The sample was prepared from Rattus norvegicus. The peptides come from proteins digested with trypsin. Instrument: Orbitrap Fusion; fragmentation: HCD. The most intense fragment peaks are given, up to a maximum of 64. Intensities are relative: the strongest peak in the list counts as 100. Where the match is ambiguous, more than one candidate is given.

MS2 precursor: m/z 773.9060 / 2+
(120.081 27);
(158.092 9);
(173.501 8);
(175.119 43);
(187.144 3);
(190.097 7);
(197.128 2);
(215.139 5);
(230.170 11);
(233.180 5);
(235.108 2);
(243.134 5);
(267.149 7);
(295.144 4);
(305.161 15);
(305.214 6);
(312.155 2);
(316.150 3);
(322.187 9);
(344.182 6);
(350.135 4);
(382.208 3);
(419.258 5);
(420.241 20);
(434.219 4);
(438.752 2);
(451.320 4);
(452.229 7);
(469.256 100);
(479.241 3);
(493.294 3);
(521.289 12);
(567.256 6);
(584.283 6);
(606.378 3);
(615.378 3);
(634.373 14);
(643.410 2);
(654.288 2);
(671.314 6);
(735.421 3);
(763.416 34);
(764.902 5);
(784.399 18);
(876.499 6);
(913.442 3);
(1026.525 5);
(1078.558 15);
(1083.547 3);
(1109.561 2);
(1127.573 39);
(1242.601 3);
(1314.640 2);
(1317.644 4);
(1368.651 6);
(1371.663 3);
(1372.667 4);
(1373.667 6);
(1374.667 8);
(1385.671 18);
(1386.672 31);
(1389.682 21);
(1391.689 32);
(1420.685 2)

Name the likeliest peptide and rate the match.
(tmtpro)-DTLEISDFFR
Reliability: very strong
Could also be: none in contention

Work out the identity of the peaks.
mz,ion
175.12,y1
322.19,y2
469.26,y3
584.28,y4
671.31,y5
784.40,y6
913.44,y7
1026.53,y8
1127.57,y9
420.24,b1
521.29,b2
634.37,b3
763.42,b4
876.50,b5
1078.56,b7
158.09,y1-NH3
305.16,y2-NH3
452.23,y3-NH3
567.26,y4-NH3
654.29,y5-NH3
1109.56,y9-H2O
493.29,a2
606.38,a3
735.42,a4
764.90,precursor-H2O++
187.14,int. TL-CO
197.13,int. TL-H2O
215.14,int. TL
243.13,int. LE
267.15,int. FF-CO
295.14,int. FF
316.15,int. ISD
344.18,int. TLE
350.14,int. SDF
120.08,imm. F
305.21,intact tag

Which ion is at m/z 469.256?
m/z 469.256, ion y3, the last 3 residues (FFR), charge 1+.

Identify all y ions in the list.
y1, y2, y3, y4, y5, y6, y7, y8 and y9.

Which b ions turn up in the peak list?
b1, b2, b3, b4, b5 and b7.

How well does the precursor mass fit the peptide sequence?
The error is -1.6 ppm relative to the theoretical m/z of 773.9073.